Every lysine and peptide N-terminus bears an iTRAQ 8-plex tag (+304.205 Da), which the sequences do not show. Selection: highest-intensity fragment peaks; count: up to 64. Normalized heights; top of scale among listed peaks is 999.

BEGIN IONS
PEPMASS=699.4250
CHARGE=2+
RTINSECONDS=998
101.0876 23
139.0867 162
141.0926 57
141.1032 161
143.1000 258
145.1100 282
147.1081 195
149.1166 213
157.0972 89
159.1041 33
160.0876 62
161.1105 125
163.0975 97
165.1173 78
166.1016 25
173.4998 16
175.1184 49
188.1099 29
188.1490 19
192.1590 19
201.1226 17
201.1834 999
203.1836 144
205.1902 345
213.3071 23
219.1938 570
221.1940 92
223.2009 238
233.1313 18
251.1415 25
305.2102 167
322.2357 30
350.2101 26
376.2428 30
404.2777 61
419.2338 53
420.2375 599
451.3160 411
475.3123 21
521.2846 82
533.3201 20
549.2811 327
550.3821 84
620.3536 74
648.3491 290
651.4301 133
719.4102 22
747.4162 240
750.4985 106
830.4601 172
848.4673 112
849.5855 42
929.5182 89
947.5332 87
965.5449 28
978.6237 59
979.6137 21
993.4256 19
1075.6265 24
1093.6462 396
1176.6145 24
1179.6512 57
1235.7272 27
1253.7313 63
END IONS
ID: DEVVTVK, firm, 99%
Modified residues: only the fixed ones; Elemental formula: C48[13C]14H108N14[15N]2O19; Monoisotopic mass: 1396.8387 Da; Precursor error: -2.3 ppm; Intensity explained: 36%; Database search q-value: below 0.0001
Fragment ions:
m/z 451.3160: y1
m/z 550.3821: y2
m/z 651.4301: y3
m/z 750.4985: y4
m/z 978.6237: y6
m/z 420.2375: b1
m/z 549.2811: b2
m/z 648.3491: b3
m/z 747.4162: b4
m/z 848.4673: b5
m/z 947.5332: b6
m/z 830.4601: b5-H2O
m/z 929.5182: b6-H2O
m/z 521.2846: a2
m/z 620.3536: a3
m/z 305.2102: intact tag

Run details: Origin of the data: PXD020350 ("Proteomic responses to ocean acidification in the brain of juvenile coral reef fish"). The sample originates from Acanthochromis polyacanthus. Conditions of this sample: material: whole brain; time: juvenile, 5 weeks old; extract: protein, tryptic peptides, SCX fractionated; mixed channels: control and elevated CO2 (short-term, long-term, inter-generational) for sensitive and tolerant parental phenotypes. Digest: trypsin. Tandem mass spectra were obtained on Q Exactive HF.